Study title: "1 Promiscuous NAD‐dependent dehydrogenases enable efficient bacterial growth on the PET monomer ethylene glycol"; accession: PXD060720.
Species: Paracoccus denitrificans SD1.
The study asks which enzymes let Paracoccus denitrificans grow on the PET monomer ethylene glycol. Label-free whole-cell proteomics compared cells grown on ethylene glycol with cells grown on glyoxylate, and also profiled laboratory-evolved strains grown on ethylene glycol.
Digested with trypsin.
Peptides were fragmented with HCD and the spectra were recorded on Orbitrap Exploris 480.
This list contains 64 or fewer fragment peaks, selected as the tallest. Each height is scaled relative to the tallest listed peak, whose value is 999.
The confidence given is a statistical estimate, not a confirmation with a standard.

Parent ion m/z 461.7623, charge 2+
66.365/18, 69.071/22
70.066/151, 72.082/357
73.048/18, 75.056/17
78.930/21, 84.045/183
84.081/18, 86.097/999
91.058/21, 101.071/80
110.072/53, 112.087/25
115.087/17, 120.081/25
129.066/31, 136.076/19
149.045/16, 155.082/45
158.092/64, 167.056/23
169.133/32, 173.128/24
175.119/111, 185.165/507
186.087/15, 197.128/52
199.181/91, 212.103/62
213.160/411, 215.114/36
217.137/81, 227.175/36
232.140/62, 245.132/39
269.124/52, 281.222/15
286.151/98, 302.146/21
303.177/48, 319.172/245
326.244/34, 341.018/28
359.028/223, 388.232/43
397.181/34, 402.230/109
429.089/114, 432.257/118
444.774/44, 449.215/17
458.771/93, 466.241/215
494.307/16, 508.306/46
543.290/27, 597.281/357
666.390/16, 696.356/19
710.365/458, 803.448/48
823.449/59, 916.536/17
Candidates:
1. VLIMYAGR (99%)
Elemental formula: C42H71N11O10S
Precursor error: -0.6 ppm
Bond coverage: 7 of 7
Taxon: Paracoccus denitrificans
Measured neutral mass: 921.510 Da
Order not fixed by the main ion series: none
Fragment assignments: 72.082 immonium V, 86.097 immonium L/I, 101.071 internal AG-CO, 112.087 immonium R-NH3, 129.066 internal AG, 136.076 immonium Y, 158.092 y1-NH3, 175.119 y1, 185.165 a2, 199.181 internal LI-CO, 213.160 b2, 215.114 y2-NH3, 217.137 internal IM-CO, 227.175 internal LI, 232.140 y2, 245.132 internal IM, 286.151 y3-NH3, 303.177 y3, 326.244 b3, 449.215 y4-NH3, 466.241 y4, 597.281 y5, 710.365 y6, 823.449 y7
Another precursor seems to contribute: LGIRPEHLVPGGGQISGR/4 at m/z 461.51, with 319.172 y3, 432.257 y4, 666.390 b6, 803.448 b7, 916.536 b8